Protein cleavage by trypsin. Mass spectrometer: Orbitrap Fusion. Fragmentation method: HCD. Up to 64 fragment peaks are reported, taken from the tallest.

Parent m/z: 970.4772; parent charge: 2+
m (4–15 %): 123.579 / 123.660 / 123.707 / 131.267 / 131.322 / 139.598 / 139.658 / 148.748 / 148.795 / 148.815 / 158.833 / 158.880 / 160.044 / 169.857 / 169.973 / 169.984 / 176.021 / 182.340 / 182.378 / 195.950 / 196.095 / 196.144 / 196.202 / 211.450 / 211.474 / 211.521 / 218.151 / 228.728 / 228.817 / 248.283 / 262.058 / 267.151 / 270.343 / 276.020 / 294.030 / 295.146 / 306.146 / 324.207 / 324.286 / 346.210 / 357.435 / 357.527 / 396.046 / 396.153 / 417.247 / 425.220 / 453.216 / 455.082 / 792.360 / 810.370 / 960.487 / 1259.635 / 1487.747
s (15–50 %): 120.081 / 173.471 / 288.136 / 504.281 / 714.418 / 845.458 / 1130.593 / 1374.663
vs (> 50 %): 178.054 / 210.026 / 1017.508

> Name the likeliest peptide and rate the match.
GTFFLDEIGDMPLSAQAK, probability 0.99

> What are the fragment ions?
1017.508 [y10] | 714.418 [y7] | 288.136 [b3-H2O] | 120.081 [immonium F] | 1130.593 [y11] | 845.458 [y8] | 1374.663 [y13] | 504.281 [y5] | 306.146 [b3] | 960.487 [y9] | 417.247 [y4] | 1259.635 [y12] | 1487.747 [y14] | 346.210 [y3] | 425.220 [a4] | 453.216 [b4] | 267.151 [internal FF-CO] | 792.360 [b7-H2O] | 295.146 [internal FF] | 218.151 [y2] | 810.370 [b7]